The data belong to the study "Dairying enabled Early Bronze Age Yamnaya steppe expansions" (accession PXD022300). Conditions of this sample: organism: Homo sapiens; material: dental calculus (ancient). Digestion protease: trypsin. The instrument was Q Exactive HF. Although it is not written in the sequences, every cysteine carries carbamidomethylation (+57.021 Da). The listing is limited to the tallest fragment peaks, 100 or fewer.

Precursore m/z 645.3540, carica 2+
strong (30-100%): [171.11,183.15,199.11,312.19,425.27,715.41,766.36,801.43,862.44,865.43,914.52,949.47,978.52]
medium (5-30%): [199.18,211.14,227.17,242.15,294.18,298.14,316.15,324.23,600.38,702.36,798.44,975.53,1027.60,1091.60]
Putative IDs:
1. TPILVTEEM[+15.9949]IK [90%]
Modifications: oxidation on M9; Theoretical neutral mass: 1288.6948 Da; Intensity explained: 76%; Bonds covered: 4 of 10; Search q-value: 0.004
Peak identities: 766.36: y6 | 865.43: y7 +V | 978.52: y8 +L | 1091.60: y9 +I | 199.11: b2 +TP | 312.19: b3 +I | 425.27: b4 +L | 702.36: y6-CH4SO | 801.43: y7-CH4SO | 914.52: y8-CH4SO | 1027.60: y9-CH4SO | 294.18: b3-H2O | 171.11: a2 | 183.15: int PI-CO | 199.18: int IL-CO | 211.14: int PI | 227.17: int IL | 324.23: int PIL